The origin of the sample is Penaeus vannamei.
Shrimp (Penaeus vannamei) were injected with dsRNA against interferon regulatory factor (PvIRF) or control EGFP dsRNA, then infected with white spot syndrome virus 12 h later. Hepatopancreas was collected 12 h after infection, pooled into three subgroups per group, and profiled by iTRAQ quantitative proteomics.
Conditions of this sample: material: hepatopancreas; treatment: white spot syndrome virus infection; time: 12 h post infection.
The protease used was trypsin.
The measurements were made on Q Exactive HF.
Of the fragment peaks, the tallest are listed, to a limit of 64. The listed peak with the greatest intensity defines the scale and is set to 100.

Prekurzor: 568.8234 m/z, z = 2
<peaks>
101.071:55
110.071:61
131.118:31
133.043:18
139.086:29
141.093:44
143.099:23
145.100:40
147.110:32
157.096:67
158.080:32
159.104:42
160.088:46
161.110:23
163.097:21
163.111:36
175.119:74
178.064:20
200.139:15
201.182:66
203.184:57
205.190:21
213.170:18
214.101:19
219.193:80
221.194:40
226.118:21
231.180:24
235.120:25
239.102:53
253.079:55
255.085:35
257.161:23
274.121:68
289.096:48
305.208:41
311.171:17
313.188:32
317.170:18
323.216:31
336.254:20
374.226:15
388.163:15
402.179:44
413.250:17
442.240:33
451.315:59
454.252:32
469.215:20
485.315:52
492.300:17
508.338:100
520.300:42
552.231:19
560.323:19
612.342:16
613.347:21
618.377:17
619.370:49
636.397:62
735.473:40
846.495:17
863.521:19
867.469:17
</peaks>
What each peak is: 451.315 -> y1, 508.338 -> y2, 636.397 -> y3, 863.521 -> y5, 274.121 -> b2, 402.179 -> b3, 619.370 -> y3-NH3, 846.495 -> y5-NH3, 388.163 -> int C(cam)QV, 101.071 -> imm Q, 133.043 -> imm C(cam)
Best hit: IC(cam)QVQGK(itraq8) (0.98)
Elemental formula: C41[13C]7H85N14[15N]O14S | Calculated monoisotopic mass: 1135.6326 Da | Precursor mass error: -0.3 ppm | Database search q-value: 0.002 | Neutral mass: 1135.632 Da | Residues whose order the peaks leave open: I1-C2